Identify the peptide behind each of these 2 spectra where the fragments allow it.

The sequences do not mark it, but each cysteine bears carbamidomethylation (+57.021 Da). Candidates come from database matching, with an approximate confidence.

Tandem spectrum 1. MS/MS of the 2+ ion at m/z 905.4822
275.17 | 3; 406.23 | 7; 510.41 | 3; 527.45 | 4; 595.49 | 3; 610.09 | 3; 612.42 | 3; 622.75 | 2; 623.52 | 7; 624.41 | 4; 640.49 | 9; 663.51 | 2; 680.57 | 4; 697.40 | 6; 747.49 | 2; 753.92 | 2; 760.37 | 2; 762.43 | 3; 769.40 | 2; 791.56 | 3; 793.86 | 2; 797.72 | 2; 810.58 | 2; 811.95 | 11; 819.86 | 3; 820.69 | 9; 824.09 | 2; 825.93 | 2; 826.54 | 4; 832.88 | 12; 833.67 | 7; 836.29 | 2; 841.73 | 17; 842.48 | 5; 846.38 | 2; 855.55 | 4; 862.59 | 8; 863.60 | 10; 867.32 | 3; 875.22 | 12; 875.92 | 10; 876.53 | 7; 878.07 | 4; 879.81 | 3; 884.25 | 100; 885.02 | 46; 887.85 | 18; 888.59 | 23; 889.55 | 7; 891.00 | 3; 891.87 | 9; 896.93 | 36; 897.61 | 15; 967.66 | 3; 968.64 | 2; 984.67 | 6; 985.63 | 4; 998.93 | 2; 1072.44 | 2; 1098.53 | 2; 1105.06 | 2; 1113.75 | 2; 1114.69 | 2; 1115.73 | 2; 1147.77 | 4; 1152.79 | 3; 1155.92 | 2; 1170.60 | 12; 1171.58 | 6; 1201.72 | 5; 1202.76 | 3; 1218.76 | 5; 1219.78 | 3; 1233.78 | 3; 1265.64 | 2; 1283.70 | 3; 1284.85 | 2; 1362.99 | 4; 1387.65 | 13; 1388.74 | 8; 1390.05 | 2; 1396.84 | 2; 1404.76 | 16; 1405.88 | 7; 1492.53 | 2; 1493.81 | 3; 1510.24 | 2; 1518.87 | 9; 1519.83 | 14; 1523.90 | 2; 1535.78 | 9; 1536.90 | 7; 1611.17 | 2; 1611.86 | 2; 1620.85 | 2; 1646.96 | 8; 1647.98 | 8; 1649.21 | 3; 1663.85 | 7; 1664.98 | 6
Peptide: [Carbamyl]-RTILIGGTEYAGEMKK [more likely than not, 80%]
Peak identities: y2 at 275.17, y3 at 406.23, b4-NH3 at 510.41, b4 at 527.45, a5 at 612.42, b5-NH3 at 623.52, b5 at 640.49, y6 at 663.51, b6-NH3 at 680.57, b6 at 697.40, y7 at 826.54, b8 at 855.55, precursor-H2O 2+ at 896.93, b9-NH3 at 967.66, b9-NH3 13C at 968.64, b9 at 984.67, b9 13C at 985.63, b10 at 1147.77, y11 at 1170.60, y11 13C at 1171.58, b11-NH3 at 1201.72, b11-NH3 13C at 1202.76, b11 at 1218.76, b11 13C at 1219.78, y12-H2O at 1265.64, y12 at 1283.70, y12 13C at 1284.85, b13-NH3 at 1387.65, b13-NH3 13C at 1388.74, y13 at 1396.84, b13 at 1404.76, b13 13C at 1405.88, b14-NH3 at 1518.87, b14 at 1535.78, b14 13C at 1536.90, b15-NH3 at 1646.96, b15-NH3 13C at 1647.98, b15 at 1663.85, b15 13C at 1664.98

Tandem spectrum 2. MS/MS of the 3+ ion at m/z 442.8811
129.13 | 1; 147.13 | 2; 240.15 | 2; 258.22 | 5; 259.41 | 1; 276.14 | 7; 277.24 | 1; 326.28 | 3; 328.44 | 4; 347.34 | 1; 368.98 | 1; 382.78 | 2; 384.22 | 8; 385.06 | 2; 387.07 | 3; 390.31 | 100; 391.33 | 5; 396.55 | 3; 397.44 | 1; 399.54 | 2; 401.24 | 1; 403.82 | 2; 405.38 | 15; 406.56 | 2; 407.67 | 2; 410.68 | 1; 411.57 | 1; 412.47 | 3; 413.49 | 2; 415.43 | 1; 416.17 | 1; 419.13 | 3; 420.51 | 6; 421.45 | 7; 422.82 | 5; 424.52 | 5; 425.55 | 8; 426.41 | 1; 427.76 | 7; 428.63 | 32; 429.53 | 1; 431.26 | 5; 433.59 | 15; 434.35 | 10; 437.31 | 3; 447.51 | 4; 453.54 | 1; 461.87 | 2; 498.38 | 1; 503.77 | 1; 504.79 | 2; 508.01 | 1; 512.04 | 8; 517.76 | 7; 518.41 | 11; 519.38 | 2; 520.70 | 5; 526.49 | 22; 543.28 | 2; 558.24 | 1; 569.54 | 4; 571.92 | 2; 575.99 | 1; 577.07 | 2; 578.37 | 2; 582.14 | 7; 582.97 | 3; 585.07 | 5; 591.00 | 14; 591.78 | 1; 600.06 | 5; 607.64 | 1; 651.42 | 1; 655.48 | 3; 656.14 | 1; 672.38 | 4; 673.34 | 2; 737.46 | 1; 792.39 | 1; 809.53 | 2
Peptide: [Carbamyl]-DERVEHLEEK [more likely than not, 80%]
Peak identities: y1 at 147.13, y2-H2O at 258.22, y2 at 276.14, y9 3+ at 390.31, y3 or b6 2+ at 405.38, y7-H2O 2+ at 433.59, y4 at 518.41, y4 13C at 519.38, b8 2+ at 526.49, b4 at 543.28, y9 2+ at 585.07, b9 2+ at 591.00, y5 at 655.48, b5 at 672.38, b5 13C at 673.34

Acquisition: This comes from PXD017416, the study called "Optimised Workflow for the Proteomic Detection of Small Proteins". Biological source: Bacillus subtilis subsp. subtilis str. 168. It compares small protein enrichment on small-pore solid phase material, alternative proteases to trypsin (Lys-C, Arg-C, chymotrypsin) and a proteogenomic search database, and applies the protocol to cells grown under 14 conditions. Sample conditions: strain: 168 trp+; material: cells; extract: Lys-C digest; method: LTQ Orbitrap Elite, CID. Proteolytic enzyme: trypsin. Method used for fragmentation: CID. MS2 resolution: low (0.5 m/z tolerance).